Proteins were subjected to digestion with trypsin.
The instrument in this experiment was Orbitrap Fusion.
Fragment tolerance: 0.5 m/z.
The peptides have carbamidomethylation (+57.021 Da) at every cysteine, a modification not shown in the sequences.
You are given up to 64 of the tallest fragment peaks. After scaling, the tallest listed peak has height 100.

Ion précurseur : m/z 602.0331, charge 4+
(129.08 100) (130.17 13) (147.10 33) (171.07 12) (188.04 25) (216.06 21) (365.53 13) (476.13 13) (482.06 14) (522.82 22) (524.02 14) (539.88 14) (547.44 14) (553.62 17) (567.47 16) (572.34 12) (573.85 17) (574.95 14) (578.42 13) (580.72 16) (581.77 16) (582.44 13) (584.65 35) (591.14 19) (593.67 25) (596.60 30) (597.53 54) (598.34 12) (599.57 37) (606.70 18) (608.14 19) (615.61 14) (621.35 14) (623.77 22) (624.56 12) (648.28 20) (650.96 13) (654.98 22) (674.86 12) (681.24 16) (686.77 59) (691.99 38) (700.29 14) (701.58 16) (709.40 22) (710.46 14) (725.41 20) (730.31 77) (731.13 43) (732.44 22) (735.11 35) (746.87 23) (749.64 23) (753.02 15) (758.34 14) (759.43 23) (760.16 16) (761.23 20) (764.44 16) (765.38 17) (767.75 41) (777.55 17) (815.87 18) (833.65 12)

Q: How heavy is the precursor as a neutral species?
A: From (m/z − 1.00728) × 4 we get 2404.103 Da.

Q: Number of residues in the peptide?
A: It has 23 residues.

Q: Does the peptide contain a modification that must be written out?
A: No, there is none to report.

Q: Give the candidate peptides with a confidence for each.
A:
- NTDNGDGSKVEEDGEKPSVGKDK	99%

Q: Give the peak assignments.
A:
129.08,y1-H2O+
147.10,y1+
188.04,a2+
216.06,b2+
597.53,p-H2O++++
623.77,b12++
681.24,b13++
709.40,y13++
730.31,y7+
731.13,y7+ M+1
761.23,b8+

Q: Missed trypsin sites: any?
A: Missed after K9 and K21; count 2.